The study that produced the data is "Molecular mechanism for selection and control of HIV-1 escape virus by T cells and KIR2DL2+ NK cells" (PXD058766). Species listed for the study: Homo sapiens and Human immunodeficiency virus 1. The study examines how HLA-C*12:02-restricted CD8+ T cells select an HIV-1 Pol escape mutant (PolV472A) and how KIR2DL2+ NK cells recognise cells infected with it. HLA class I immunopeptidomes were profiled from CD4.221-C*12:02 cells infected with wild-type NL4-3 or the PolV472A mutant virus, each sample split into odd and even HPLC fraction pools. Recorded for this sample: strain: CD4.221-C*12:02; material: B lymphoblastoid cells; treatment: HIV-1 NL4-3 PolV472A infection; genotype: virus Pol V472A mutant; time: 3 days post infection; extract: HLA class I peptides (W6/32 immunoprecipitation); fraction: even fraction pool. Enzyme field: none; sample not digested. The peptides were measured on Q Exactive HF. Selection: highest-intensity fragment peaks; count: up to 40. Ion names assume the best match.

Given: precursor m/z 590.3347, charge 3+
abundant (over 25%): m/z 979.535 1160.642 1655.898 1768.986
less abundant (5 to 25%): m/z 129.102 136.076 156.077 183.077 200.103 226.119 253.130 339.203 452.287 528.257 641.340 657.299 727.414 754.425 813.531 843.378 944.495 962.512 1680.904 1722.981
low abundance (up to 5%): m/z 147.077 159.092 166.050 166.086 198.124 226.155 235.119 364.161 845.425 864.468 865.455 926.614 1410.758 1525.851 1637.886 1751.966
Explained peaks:
136.076  imm. Y
159.092  imm. W
657.299  b5
754.425  y13-H2O++
813.531  y8
843.378  b6
926.614  y9
1410.758  b11
1525.851  y13
1637.886  b14
1768.986  parent
Candidates:
1. SRSYYWIGIRKIGGI (90%)
Chemical formula: C83H129N23O20
Calculated mass: 1767.9784 Da
Bond coverage: 6 of 14
Protein: L-selectin (SELL, P14151)
Location: 83-97
Residues the ladder does not order: S1-R2, S3-Y5, G8-K11, I12-G14